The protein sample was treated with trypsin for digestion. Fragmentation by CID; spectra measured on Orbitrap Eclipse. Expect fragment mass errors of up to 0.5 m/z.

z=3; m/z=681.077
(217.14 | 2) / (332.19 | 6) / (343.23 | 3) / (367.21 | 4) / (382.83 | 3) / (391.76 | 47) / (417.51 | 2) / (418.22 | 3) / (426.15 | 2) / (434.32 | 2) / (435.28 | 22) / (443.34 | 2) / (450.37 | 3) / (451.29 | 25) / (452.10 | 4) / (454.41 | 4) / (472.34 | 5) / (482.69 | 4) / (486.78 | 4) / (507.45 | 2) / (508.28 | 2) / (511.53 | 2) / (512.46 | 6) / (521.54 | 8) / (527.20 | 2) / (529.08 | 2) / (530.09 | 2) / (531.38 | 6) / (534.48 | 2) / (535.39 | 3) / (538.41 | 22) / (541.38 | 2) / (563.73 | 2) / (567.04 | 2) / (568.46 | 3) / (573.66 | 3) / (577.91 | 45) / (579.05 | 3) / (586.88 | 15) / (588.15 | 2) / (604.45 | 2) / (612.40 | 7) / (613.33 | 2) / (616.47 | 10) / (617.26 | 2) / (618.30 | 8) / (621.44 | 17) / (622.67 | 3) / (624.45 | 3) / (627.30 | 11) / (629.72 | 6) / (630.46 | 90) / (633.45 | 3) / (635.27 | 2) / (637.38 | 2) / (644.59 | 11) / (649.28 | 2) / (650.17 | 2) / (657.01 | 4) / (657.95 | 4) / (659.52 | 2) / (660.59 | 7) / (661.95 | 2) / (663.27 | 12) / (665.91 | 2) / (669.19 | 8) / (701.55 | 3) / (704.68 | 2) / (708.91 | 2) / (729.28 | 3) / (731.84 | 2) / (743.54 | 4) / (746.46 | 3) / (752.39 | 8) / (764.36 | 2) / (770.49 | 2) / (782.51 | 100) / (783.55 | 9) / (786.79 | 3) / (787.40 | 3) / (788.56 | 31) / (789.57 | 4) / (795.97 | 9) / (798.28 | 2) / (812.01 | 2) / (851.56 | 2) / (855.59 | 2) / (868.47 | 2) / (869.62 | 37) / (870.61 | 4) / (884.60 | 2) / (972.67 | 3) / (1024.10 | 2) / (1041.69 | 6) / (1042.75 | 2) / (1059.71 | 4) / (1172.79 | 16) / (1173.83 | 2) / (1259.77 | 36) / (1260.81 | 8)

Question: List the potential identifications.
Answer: (tmtpro)-LLLGSPSSLSPFSK(tmtpro) 99%

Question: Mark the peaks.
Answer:
y3++: 343.23
y4++: 391.76
y5++: 435.28
y1: 451.29
y1 13C: 452.10
b8-H2O++: 521.54
b2: 531.38
y7++: 535.39
y2: 538.41
b9-H2O++: 577.91
b9++: 586.88
a3: 616.47
b10-H2O++: 621.44
y9++: 627.30
b10++: 630.46
b3: 644.59
b4: 701.55
y4: 782.51
y4 13C: 783.55
b5: 788.56
b5 13C: 789.57
b13++: 795.97
y5-H2O: 851.56
y5: 869.62
y5 13C: 870.61
b7: 972.67
b8-H2O: 1041.69
b8-H2O 13C: 1042.75
b8: 1059.71
b9: 1172.79
b9 13C: 1173.83
b10: 1259.77
b10 13C: 1260.81

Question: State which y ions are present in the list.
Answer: y1, y2, y3, y4, y5, y7 and y9.

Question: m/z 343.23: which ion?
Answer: That's y3++ at m/z 343.23, in other words the last 3 residues (FSK), charge 2+.